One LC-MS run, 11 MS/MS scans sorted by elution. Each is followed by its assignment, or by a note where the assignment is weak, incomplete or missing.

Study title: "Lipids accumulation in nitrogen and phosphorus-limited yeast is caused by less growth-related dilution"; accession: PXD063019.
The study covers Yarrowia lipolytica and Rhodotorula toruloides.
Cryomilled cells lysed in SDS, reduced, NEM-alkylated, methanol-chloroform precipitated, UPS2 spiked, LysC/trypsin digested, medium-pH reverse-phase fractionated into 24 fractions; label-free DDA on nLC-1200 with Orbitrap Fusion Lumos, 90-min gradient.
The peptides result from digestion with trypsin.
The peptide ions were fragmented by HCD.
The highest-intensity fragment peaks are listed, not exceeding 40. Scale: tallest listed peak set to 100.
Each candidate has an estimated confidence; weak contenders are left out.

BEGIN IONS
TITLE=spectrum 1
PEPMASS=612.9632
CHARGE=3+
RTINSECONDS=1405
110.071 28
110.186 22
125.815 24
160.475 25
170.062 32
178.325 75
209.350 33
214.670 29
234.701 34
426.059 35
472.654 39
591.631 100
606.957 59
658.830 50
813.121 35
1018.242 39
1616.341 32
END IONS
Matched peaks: no ion series assigned
Best candidate: no confident match
Neutral mass: 1835.868 Da

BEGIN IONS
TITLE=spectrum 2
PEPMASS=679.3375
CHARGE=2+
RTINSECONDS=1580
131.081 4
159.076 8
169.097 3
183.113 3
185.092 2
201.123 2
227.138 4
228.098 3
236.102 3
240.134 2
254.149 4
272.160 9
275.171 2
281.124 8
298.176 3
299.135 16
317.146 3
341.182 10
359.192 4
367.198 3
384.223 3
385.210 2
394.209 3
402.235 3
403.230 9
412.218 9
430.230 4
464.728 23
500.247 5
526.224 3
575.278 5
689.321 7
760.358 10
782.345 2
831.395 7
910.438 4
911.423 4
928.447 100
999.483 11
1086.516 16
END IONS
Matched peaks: no ion series assigned
Best candidate: not identified
Neutral mass: 1356.660 Da

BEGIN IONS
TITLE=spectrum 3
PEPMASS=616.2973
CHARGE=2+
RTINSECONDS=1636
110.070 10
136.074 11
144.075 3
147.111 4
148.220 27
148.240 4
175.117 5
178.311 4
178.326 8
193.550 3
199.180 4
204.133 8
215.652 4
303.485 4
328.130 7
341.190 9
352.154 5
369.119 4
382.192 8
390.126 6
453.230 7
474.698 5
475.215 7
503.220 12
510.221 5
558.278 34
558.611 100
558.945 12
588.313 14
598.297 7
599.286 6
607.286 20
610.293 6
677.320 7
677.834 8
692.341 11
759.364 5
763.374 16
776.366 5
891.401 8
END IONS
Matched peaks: no ion series assigned
Best candidate: unassigned
Neutral mass: 1230.580 Da

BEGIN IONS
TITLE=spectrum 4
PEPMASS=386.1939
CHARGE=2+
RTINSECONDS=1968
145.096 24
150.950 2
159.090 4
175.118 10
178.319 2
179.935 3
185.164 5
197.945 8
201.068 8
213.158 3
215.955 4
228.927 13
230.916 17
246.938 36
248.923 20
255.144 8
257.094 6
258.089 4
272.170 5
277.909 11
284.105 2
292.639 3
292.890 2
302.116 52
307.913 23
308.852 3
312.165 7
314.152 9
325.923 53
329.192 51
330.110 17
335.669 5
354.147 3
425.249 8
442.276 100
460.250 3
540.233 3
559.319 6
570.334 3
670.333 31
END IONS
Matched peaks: no ion series assigned
Best candidate: unassigned
Neutral mass: 770.373 Da

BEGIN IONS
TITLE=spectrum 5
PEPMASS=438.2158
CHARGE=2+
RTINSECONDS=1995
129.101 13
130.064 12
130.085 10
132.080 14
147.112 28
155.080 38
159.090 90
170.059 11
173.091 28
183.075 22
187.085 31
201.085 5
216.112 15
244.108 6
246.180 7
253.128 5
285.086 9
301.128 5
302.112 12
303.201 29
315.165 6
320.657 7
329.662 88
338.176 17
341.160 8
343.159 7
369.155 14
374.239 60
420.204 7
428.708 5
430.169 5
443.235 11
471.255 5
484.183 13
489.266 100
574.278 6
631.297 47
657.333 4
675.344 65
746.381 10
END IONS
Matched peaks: 147.112 [y1], 246.180 [y2], 303.201 [y3], 374.239 [y4], 489.266 [y5], 675.344 [y6], 338.176 [y6++], 746.381 [y7], 201.085 [b2], 129.101 [y1-H2O], 130.085 [y1-NH3], 471.255 [y5-H2O], 657.333 [y6-H2O], 329.662 [y6-NH3++], 183.075 [b2-H2O], 369.155 [b3-H2O], 484.183 [b4-H2O], 173.091 [a2], 302.112 [internal WD], 343.159 [internal DAGV], 430.169 [internal WDAG], 159.090 [immonium W]
Best candidate: EAWDAGVK - very high
Calculated mass: 874.4185 Da
Precursor mass error: -1.6 ppm
Matched intensity: 72%
Neutral mass: 874.417 Da

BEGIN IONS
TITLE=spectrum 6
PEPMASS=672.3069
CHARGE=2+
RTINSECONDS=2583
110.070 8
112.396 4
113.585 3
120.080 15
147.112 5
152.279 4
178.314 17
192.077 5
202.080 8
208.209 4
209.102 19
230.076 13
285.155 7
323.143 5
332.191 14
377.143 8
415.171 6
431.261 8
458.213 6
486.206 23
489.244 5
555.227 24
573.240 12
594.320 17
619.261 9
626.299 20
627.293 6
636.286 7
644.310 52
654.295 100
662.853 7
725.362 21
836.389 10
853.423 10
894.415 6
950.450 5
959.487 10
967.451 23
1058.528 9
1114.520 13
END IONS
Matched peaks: 147.112 [y1], 332.191 [y3], 431.261 [y4], 594.320 [y5], 725.362 [y6], 853.423 [y7], 967.451 [y8], 1114.520 [y9], 230.076 [b2], 377.143 [b3], 836.389 [y7-NH3], 202.080 [a2], 285.155 [internal VNA], 120.080 [immonium F]
Best candidate: NDFNQMYVNAK - very high
Calculated mass: 1342.5976 Da
Precursor mass error: +1.2 ppm
Matched intensity: 32%
Neutral mass: 1342.599 Da

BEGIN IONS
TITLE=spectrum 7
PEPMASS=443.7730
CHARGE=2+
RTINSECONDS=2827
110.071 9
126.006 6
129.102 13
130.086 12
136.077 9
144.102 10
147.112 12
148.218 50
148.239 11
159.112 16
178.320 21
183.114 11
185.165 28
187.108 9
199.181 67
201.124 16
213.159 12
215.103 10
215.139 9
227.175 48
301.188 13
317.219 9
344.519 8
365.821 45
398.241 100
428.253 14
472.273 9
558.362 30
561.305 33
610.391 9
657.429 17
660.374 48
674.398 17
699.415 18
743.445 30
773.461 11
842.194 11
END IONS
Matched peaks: 147.112 [y1], 301.188 [y3], 398.241 [y4], 561.305 [y5], 660.374 [y6], 773.461 [y7], 227.175 [b2], 129.102 [y1-H2O], 130.086 [y1-NH3], 187.108 [y2-NH3], 199.181 [a2], 185.165 [internal LV-CO], 213.159 [internal LV], 136.077 [immonium Y]
Best candidate: LLVYPPGK - very high
Calculated mass: 885.5324 Da
Precursor mass error: -1.1 ppm
Matched intensity: 52%
Neutral mass: 885.531 Da

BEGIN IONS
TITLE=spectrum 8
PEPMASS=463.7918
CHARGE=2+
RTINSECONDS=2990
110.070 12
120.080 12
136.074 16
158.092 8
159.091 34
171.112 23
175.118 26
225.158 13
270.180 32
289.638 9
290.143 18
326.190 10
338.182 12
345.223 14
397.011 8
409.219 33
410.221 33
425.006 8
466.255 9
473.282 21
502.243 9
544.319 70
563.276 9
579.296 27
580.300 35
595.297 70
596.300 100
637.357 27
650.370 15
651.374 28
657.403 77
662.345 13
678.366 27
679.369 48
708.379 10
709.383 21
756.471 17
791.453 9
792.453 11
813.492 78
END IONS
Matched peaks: 175.118 [y1], 345.223 [y3], 473.282 [y4], 544.319 [y5], 657.403 [y6], 756.471 [y7], 813.492 [y8], 171.112 [b2], 270.180 [b3], 158.092 [y1-NH3]
Best candidate: IGVLAQGLR - very high
Calculated mass: 925.5709 Da
Precursor mass error: -2.0 ppm
Matched intensity: 35%
Neutral mass: 925.569 Da
Further peaks fit a co-eluting peptide: NPRPNVLWAYR (3+), giving 338.182 [y2], 409.219 [y3], 579.296 [b5], 595.297 [y4], 678.366 [b6], 708.379 [y5], 791.453 [b7]

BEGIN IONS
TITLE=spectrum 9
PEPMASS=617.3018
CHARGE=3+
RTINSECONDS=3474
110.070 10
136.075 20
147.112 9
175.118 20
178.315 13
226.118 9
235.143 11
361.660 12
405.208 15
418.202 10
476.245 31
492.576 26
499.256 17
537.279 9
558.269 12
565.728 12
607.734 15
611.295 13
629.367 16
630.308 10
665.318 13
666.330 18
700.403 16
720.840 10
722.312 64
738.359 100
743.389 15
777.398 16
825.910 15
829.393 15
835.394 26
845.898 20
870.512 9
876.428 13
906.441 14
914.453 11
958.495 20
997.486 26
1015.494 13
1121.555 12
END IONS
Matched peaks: no ion series assigned
Best candidate: not identified
Neutral mass: 1848.884 Da

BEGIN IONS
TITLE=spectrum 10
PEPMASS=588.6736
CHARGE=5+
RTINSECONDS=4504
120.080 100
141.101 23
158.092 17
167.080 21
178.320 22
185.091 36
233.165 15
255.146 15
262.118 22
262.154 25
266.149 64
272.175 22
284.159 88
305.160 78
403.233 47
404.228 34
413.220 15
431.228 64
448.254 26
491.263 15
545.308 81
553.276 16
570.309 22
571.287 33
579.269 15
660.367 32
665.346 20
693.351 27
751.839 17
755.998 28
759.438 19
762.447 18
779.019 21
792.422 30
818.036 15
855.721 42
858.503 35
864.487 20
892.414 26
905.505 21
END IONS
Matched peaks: no ion series assigned
Best candidate: unknown
Neutral mass: 2938.332 Da

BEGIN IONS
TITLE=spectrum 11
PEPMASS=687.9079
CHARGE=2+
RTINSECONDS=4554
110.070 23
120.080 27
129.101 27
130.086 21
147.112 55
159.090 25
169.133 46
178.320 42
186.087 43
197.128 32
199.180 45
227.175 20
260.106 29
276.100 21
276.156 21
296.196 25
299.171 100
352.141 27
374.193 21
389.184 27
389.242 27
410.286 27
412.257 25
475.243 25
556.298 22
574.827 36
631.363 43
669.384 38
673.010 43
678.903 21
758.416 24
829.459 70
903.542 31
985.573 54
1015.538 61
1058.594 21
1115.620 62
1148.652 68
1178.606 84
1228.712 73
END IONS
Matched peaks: no ion series assigned
Best candidate: not identified
Neutral mass: 1373.801 Da